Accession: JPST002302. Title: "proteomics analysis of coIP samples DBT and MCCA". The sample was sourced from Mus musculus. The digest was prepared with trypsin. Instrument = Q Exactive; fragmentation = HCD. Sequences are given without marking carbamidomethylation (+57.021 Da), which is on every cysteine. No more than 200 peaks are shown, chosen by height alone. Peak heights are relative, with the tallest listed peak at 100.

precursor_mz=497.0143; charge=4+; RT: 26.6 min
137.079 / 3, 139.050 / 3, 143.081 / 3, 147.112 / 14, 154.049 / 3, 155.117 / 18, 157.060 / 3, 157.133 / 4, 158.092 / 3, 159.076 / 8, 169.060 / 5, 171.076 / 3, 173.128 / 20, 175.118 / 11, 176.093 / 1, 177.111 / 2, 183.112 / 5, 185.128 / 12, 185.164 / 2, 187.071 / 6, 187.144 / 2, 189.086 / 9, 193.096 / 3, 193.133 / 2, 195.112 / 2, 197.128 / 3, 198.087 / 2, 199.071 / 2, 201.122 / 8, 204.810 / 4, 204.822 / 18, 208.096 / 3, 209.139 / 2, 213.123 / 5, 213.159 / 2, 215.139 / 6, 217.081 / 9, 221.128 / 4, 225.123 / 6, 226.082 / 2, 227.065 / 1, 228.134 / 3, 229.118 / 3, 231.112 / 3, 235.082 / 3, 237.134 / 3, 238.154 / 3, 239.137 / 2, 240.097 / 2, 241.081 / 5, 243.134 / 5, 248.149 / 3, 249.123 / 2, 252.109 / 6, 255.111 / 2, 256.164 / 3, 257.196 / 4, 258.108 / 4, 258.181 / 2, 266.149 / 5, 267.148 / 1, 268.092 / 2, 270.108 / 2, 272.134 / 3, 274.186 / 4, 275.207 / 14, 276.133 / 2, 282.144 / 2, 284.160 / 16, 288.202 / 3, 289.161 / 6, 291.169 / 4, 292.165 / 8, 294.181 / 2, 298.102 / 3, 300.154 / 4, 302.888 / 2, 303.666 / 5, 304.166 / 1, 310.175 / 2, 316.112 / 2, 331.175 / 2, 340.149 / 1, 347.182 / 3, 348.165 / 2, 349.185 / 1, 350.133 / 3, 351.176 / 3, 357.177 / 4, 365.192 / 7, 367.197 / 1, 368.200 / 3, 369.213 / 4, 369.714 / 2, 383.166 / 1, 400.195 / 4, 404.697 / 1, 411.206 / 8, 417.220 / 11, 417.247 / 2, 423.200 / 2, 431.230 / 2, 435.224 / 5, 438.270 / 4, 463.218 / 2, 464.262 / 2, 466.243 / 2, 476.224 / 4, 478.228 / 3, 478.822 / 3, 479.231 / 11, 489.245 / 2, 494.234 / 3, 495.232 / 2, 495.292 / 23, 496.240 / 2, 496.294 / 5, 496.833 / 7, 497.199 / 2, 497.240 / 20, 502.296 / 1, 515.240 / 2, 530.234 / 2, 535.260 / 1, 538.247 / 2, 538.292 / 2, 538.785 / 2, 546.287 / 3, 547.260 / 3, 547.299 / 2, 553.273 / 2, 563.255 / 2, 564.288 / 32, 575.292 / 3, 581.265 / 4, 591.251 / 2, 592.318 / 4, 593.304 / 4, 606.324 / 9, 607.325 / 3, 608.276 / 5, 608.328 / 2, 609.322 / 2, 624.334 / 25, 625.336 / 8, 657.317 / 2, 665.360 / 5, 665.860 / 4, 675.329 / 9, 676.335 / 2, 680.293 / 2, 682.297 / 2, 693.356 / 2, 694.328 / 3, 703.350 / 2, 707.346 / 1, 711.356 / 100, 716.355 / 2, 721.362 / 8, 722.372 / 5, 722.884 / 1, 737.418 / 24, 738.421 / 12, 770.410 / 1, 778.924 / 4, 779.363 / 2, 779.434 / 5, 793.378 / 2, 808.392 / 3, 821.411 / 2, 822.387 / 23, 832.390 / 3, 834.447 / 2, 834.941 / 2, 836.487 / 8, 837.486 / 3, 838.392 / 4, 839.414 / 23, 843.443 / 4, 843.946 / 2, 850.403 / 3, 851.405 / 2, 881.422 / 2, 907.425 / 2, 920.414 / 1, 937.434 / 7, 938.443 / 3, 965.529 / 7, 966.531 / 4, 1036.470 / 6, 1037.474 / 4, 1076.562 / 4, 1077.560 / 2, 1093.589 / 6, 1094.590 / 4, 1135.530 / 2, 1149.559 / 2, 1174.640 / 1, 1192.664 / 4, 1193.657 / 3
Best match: (fo)-LASELNHVQEVLEGYKK (confidence 65%); LAS(fo)ELNHVQEVLEGYKK (confidence 25%)
Positional isomers that this scan does not fully resolve.
Observed mass: 1984.028 Da
Fragment ions under the best match: 147.112 = y1 | 275.207 = y2 | 438.270 = y3 | 495.292 = y4 | 248.149 = y4^2+ | 624.334 = y5 | 737.418 = y6 | 369.213 = y6^2+ | 836.487 = y7 | 965.529 = y8 | 1093.589 = y9 | 547.299 = y9^2+ | 1192.664 = y10 | 665.360 = y11^2+ | 778.924 = y13^2+ | 843.443 = y14^2+ | 213.123 = b2 | 300.154 = b3 | 793.378 = b7 | 1149.559 = b10 | 257.196 = y2-18 | 258.181 = y2-17 | 606.324 = y5-18 | 303.666 = y5-18^2+ | 1076.562 = y9-17 | 538.292 = y9-18^2+ | 538.785 = y9-17^2+ | 1174.640 = y10-18 | 770.410 = y13-17^2+ | 834.447 = y14-18^2+ | 195.112 = b2-18 | 282.144 = b3-18 | 185.128 = a2 | 349.185 = internal GYK | 350.133 = internal EGY | 351.176 = internal NHV | 357.177 = internal ELN | 365.192 = internal LNH | 463.218 = internal LEGY | 464.262 = internal LNHV | 478.228 = internal EGYK | 494.234 = internal ELNH | 304.166 = y5-18^2+ isotope | 369.714 = y6^2+ isotope | 496.294 = y4 isotope | 607.325 = y5-18 isotope | 608.328 = y5-18 2nd isotope | 625.336 = y5 isotope | 665.860 = y11^2+ isotope | 738.421 = y6 isotope | 834.941 = y14-18^2+ isotope | 837.486 = y7 isotope | 843.946 = y14^2+ isotope | 966.531 = y8 isotope | 1077.560 = y9-17 isotope | 1094.590 = y9 isotope